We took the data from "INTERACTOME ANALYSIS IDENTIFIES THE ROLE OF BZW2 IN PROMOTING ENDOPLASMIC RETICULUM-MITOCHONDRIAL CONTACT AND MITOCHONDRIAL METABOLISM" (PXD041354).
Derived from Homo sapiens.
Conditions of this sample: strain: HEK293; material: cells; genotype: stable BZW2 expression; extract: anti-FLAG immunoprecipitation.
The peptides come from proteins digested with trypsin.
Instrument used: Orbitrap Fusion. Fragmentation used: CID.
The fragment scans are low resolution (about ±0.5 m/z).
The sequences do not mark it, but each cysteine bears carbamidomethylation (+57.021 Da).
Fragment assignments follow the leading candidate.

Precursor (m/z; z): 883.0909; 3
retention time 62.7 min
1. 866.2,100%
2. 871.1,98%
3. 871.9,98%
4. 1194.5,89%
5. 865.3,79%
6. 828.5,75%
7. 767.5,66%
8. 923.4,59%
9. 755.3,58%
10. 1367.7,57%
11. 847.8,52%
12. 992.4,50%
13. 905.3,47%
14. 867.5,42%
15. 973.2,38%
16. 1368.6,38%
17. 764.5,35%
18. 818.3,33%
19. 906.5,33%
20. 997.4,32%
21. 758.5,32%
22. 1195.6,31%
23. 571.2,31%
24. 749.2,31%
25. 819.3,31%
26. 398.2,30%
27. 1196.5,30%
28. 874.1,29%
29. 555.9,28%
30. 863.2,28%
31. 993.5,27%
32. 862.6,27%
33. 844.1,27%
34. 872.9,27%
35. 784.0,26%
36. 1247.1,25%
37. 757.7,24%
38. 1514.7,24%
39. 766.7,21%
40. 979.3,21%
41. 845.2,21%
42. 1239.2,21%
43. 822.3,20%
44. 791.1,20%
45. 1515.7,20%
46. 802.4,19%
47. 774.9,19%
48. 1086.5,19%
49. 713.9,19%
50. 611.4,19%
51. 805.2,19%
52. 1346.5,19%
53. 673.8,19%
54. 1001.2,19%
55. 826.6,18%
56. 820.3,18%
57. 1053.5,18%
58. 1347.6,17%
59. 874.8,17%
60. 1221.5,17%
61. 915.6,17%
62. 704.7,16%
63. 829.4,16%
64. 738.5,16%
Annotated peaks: 818.3 is y7+ | 905.3 is y8+ | 992.4 is y9+ | 1221.5 is y12+ | 611.4 is y12++ | 923.4 is y18++ | 997.4 is y19++ | 1053.5 is y20++ | 1239.2 is y23++ | 826.6 is y23+++ | 802.4 is b7+ | 713.9 is b13++ | 764.5 is b14++ | 828.5 is b16++ | 915.6 is b18++ | 973.2 is b19++ | 1247.1 is b24++ | 1194.5 is b11-H2O+ | 906.5 is y8+ isotope | 993.5 is y9+ isotope | 1195.6 is b11-H2O+ isotope
Assignment: VAEELIFGTDHITTGASSDFDNATK[Label:13C(6)15N(2)] - secure, 99%
Mods: a heavy SILAC label on K25; Formula: C108[13C]6H175N27[15N]2O43; Theoretical neutral mass: 2646.2541 Da; Precursor error: -1.2 ppm; Cleavages seen: 11 of 24; Protein match: ATP-dependent zinc metalloprotease YME1L1 (YME1L1, Q96TA2); Residues: 659-683; Taxon: Homo sapiens; Observed mass: 2646.251 Da; Residues the ladder does not order: V1-A2, E3-L5, G8-T13, G15-A16, F20-T24